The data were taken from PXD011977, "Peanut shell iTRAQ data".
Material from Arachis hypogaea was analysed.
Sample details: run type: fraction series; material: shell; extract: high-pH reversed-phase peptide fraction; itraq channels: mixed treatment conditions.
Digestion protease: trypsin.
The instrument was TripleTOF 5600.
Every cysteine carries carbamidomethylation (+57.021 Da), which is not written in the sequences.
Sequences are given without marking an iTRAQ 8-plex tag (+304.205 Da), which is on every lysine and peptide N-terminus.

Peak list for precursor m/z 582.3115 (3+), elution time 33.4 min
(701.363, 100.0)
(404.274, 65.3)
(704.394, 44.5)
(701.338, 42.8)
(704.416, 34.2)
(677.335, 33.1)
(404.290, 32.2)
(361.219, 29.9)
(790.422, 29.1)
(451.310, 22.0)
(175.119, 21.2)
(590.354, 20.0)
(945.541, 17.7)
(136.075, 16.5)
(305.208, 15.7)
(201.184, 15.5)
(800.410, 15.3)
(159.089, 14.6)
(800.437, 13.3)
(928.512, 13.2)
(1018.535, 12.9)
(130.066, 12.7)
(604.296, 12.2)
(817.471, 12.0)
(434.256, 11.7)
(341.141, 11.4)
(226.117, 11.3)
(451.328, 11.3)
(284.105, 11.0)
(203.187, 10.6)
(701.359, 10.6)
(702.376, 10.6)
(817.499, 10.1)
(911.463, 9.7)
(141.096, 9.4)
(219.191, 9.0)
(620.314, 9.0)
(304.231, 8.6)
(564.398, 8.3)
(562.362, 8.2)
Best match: VWNLQVPQDSVR 99%
Molecular formula: C71[13C]7H125N22[15N]O22
Explained intensity: 36%
Bond coverage: 9 of 11
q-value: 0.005
Measured neutral mass: 1743.913 Da
Assigned peaks: 159.089 immonium W; 175.119 y1; 361.219 y3; 404.274 b1; 562.362 a2; 590.354 b2; 604.296 y5; 701.359 y6; 704.394 b3; 800.437 y7; 817.499 b4; 911.463 y8-NH3; 928.512 b5-NH3; 945.541 b5